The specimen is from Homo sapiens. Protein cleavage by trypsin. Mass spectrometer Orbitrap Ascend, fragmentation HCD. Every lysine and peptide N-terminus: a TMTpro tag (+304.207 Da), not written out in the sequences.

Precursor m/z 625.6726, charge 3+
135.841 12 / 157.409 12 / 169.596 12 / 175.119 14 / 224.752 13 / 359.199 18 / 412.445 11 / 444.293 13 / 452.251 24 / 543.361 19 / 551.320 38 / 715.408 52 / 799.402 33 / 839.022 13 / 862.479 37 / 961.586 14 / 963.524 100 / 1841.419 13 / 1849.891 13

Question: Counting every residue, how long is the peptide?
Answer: Number of residues: 14.

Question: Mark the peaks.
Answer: y1 (175.119) | y4 (444.293) | b1 (452.251) | y5 (543.361) | b2 (551.320) | y7 (715.408) | b4 (799.402) | y8 (862.479) | y9 (963.524)

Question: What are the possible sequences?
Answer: M[Oxidation]VM[Oxidation]TLTFGDVVAVR - 0.99